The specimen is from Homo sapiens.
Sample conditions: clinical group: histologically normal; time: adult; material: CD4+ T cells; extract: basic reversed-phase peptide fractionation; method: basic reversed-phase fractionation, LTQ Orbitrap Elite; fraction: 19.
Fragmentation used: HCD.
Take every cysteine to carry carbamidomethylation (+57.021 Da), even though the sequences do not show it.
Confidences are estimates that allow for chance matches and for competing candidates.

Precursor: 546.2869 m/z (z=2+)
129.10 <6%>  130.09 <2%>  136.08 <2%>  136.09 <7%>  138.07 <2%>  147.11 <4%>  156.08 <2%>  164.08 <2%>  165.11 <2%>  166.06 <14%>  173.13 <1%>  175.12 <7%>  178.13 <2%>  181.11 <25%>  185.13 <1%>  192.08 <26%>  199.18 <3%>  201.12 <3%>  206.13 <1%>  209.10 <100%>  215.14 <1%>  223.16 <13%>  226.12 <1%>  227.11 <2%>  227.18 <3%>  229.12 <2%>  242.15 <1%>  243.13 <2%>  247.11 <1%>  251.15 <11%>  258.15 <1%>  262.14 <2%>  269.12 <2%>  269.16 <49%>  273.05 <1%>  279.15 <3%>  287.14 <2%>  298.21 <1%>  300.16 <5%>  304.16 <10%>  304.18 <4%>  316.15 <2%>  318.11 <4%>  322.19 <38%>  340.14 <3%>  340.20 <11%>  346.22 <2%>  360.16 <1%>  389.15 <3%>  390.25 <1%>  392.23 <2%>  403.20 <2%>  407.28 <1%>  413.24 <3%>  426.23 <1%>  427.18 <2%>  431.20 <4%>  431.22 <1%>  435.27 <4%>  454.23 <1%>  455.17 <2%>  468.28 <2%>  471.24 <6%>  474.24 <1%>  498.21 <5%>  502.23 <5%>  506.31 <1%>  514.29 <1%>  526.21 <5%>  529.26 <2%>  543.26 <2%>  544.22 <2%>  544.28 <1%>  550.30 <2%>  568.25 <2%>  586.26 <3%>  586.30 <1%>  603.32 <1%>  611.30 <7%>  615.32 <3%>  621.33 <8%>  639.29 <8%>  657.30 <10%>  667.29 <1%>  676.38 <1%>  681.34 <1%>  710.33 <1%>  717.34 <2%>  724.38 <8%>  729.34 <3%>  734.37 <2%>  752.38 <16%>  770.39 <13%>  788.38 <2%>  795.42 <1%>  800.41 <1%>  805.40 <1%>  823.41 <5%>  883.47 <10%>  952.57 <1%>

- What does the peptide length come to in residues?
  Residue count: 10.

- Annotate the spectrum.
  y(2) at 269.16; y(3) at 340.20; y(4) at 471.24; y(5) at 586.26; y(6) at 657.30; y(7) at 770.39; y(8) at 883.47; b(2) at 209.10; b(3) at 322.19; b(4) at 435.27; b(5) at 506.31; b(6) at 621.33; b(7) at 752.38; b(8) at 823.41; y(2)-H2O at 251.15; y(5)-H2O at 568.25; y(6)-H2O at 639.29; b(3)-H2O at 304.18; b(6)-H2O at 603.32; b(7)-H2O at 734.37; b(8)-H2O at 805.40; b(8)-H2O²⁺ at 403.20; a(2) at 181.11; a(4) at 407.28; a(7) at 724.38; a(8) at 795.42; int. LA at 185.13; int. LL-CO at 199.18; int. LL at 227.18; int. LLA at 298.21; int. LAD at 300.16; int. ADM at 318.11; int. MAH at 340.14; int. ADMA at 389.15; int. LLAD at 413.24; int. LADM at 431.20; int. DMAH at 455.17

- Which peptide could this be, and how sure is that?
  AHLLADMAHI
Confidence: 99%